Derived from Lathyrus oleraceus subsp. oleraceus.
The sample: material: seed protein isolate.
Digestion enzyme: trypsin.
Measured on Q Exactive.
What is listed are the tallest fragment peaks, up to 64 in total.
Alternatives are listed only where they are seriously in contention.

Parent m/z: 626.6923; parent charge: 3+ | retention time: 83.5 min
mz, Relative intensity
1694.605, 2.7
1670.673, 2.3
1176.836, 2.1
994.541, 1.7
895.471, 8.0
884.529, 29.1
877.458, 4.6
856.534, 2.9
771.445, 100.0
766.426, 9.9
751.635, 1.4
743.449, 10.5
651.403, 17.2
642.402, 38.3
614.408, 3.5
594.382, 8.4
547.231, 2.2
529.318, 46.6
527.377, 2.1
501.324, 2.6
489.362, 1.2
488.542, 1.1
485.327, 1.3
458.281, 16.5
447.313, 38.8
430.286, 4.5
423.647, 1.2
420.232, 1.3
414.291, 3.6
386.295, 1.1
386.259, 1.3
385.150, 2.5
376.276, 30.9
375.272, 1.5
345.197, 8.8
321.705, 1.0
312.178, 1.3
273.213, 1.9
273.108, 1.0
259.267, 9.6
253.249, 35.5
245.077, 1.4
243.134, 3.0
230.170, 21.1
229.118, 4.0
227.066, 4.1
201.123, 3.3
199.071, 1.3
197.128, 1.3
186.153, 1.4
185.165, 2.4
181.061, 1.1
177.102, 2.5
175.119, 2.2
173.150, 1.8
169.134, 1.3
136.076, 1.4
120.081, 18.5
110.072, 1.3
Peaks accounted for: 120.081 [F immonium], 201.123 [VE-CO internal], 227.066 [EN(+0.98)-H2O internal], 229.118 [VE internal], 230.170 [intact tag], 243.134 [LE internal], 245.077 [EN(+0.98) internal], 345.197 [b1], 376.276 [y1], 430.286 [a2], 447.313 [y2], 458.281 [b2], 501.324 [a3], 529.318 [b3], 594.382 [y3], 614.408 [a4], 642.402 [b4], 651.403 [y4], 743.449 [a5], 766.426 [y5], 771.445 [b5], 856.534 [a6], 877.458 [y6-H2O], 884.529 [b6], 895.471 [y6], 994.541 [y7]
Potential peptides:
1) (+229.16)-DLALELVEN(+0.98)GFAK(+229.16) [99%]
Calculated monoisotopic mass: 1877.0552 Da; Mass error: -0.1 ppm; Intensity explained: 82%; Cleavages seen: 12 of 12; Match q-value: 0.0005; Observed mass: 1877.055 Da